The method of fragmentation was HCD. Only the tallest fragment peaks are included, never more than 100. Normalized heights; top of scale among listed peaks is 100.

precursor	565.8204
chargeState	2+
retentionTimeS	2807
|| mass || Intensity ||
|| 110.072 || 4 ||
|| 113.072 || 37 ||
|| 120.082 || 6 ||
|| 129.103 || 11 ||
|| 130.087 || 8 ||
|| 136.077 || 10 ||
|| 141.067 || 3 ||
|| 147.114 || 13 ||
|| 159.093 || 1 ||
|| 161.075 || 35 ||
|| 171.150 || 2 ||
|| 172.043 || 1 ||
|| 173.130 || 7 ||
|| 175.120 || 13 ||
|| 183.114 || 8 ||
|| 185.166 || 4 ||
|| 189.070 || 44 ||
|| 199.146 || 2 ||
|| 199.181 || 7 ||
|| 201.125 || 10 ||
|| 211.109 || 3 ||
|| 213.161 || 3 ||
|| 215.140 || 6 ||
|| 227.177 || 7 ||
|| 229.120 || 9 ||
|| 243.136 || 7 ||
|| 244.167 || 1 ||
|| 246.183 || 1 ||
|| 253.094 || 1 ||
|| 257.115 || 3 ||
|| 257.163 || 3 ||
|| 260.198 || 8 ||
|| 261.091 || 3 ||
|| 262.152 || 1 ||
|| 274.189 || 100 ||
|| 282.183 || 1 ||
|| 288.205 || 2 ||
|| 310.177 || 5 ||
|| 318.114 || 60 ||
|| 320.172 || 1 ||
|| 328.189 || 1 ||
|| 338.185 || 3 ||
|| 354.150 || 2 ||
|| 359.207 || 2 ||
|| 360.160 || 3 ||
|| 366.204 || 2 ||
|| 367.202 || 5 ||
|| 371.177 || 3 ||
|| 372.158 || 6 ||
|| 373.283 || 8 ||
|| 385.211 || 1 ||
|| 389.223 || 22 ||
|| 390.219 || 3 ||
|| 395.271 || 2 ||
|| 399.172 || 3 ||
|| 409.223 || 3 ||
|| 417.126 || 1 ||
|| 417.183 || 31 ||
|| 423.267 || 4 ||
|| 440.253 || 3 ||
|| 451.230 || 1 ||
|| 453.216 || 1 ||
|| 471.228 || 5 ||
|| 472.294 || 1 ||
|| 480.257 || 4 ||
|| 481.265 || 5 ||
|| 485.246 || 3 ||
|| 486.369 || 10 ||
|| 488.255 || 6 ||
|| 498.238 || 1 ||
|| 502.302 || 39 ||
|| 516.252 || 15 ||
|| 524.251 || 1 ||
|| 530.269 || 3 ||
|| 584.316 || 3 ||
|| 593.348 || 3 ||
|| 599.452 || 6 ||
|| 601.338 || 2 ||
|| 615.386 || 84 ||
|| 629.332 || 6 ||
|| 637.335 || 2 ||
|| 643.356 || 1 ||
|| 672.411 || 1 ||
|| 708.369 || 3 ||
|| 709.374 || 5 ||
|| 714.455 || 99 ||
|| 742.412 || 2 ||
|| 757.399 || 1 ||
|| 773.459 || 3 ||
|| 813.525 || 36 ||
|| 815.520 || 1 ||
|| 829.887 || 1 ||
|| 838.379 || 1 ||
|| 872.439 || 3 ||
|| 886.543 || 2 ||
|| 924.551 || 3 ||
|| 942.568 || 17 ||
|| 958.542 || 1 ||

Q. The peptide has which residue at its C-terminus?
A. Arginine, symbol R.

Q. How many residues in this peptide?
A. The peptide is 10 residues long.

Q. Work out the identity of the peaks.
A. y1 (175.120), y2 (274.189), y4 (502.302), y5 (615.386), y6 (714.455), y7 (813.525), y8 (942.568), b2 (189.070), b3 (318.114), b4 (417.183), b5 (516.252), b6 (629.332), y2-NH3 (257.163), y8-H2O (924.551), b4-H2O (399.172), b5-H2O (498.238), a2 (161.075), a5 (488.255), a6 (601.338), int VV-CO (171.150), int VI-CO (185.166), int VV (199.146), int IL-CO (199.181), int EV-CO (201.125), int EV-H2O (211.109), int VI (213.161), int IL (227.177), int EV (229.120), int ME (261.091), int EVV-H2O (310.177), int EVV (328.189), int MEV (360.160)

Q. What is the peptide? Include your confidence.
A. GMEVVILDVR
P(correct): 99%
Competing matches: n/a

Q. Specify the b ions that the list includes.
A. b2, b3, b4, b5 and b6.